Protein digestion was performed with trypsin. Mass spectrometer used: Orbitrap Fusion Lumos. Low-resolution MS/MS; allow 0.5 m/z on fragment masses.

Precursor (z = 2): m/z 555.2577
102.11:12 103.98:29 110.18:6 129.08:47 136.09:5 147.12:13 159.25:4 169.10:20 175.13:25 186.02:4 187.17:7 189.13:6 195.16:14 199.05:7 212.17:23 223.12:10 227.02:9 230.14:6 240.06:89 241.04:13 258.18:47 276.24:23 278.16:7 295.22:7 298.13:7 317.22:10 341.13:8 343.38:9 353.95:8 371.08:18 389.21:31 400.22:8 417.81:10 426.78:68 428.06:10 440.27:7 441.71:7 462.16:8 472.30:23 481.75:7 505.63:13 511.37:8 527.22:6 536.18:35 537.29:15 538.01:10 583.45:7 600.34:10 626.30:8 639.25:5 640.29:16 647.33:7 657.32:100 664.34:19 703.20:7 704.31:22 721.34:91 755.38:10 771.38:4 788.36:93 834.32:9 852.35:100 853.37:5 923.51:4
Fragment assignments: 102.11: a1+, 103.98: M immonium, 175.13: y1+, 230.14: a2+, 240.06: b2-H2O+, 258.18: b2+, 276.24: y2+, 371.08: b3-H2O+, 389.21: y3+ or b3+, 426.78: y7++, 428.06: b4-H2O+, 536.18: y4+, 537.29: y4+ M+1, 647.33: y5-NH3+, 664.34: y5+, 704.31: b6-NH3+ or y6-NH3+, 721.34: y6+, 834.32: b7+, 852.35: y7+, 853.37: y7+ M+1
ID: EQMGQM(+15.99)LTR - 0.99
Monoisotopic mass: 1108.5005 Da
Mass error: +0.3 ppm
Explained intensity: 52%
Bond coverage: 6 of 8
Residues the ladder does not order: E1-Q2, M6-L7